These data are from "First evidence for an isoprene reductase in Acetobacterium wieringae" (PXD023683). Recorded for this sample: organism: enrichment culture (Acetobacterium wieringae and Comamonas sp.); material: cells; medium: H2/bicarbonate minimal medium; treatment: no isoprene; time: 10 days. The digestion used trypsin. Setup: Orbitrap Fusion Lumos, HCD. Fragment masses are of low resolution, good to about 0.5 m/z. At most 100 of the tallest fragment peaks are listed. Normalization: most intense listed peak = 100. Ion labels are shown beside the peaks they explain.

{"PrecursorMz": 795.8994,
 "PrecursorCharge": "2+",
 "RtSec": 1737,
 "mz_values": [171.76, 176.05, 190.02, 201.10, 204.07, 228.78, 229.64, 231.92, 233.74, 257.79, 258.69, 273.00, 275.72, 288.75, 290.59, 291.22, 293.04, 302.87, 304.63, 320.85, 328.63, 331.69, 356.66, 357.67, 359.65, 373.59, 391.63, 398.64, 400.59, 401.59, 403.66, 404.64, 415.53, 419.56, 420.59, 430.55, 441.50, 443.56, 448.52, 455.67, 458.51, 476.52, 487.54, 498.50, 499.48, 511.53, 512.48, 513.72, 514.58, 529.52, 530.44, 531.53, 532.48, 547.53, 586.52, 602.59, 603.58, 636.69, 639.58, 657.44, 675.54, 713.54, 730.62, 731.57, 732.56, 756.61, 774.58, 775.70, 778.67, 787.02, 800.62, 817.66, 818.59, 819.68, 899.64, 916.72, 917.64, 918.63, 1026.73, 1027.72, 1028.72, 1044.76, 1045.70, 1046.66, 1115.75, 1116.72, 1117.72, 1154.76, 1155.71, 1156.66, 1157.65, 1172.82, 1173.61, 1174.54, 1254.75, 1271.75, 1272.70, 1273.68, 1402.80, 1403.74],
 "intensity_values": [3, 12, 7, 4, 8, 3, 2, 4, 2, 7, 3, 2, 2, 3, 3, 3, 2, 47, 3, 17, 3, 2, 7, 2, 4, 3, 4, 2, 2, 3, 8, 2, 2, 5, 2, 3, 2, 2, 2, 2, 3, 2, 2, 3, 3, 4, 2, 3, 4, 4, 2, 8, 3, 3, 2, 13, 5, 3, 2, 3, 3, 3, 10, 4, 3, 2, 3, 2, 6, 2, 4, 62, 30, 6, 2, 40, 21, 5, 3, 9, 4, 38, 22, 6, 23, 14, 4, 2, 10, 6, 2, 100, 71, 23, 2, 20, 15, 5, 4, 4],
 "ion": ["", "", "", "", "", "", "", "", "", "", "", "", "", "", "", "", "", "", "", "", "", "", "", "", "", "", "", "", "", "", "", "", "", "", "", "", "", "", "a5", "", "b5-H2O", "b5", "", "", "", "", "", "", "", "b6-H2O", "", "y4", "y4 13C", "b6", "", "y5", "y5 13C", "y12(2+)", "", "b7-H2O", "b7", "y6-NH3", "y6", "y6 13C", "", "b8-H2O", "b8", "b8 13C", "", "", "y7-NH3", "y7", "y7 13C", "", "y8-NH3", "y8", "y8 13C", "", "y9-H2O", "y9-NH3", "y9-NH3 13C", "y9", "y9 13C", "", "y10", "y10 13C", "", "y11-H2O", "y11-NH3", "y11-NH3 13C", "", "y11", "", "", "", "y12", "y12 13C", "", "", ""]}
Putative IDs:
1) ATM(ox)VGAQVSQAQLDR, probability 99%
Molecular formula: C64H111N21O24S; Theoretical neutral mass: 1589.7832 Da; Error: +0.7 ppm; Matched intensity: 58%; Cleavages seen: 9 of 14; Order taken from the database: A1-M3, Q12-R15